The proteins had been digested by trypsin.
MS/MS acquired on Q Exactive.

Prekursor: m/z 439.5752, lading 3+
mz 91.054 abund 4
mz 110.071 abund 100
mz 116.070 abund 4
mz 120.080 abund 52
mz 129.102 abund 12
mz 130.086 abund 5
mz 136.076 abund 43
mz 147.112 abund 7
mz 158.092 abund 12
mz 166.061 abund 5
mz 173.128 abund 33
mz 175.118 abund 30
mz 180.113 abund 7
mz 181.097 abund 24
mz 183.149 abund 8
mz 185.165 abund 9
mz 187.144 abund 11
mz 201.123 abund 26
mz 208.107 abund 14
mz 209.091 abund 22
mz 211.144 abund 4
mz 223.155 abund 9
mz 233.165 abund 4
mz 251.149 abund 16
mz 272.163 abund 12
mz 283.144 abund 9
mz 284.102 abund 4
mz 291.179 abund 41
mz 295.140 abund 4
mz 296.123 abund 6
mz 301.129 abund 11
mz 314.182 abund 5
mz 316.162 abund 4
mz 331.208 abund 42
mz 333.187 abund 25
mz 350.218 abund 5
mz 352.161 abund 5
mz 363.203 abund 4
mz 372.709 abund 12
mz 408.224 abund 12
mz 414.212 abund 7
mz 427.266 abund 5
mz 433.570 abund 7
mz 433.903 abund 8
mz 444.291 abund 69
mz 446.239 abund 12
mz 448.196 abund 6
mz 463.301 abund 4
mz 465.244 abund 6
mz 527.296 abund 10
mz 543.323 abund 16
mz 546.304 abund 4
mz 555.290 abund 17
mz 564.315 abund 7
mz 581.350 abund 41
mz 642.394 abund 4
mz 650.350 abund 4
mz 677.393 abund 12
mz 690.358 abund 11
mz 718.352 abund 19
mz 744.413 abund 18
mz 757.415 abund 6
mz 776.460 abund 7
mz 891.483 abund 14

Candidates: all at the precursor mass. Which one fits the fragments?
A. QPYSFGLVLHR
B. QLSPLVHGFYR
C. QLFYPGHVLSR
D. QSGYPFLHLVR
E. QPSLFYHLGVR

Option: E; peptide: QPSLFYHLGVR. How many b and y ions match? 2 for A, 3 for B, 1 for C, 1 for D and 9 for E.

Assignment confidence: 0.99
Peak assignments:
110.071,imm H
120.080,imm F
136.076,imm Y
158.092,y1-NH3
173.128,internal-SL-CO
175.118,y1
201.123,internal-SL
208.107,b2-H2O
209.091,b2-NH3
223.155,internal-HL-CO
251.149,internal-HL
291.179,y5++
295.140,b3-H2O
296.123,b3-NH3
301.129,internal-YH
314.182,y3-NH3
331.208,y3
372.709,y6++
408.224,b4-H2O
414.212,internal-YHL
427.266,y4-NH3
433.570,p-H2O+++
433.903,p-NH3+++
444.291,y4
448.196,internal-FYH
546.304,y9++
555.290,b5-H2O
581.350,y5
718.352,b6-H2O
744.413,y6
891.483,y7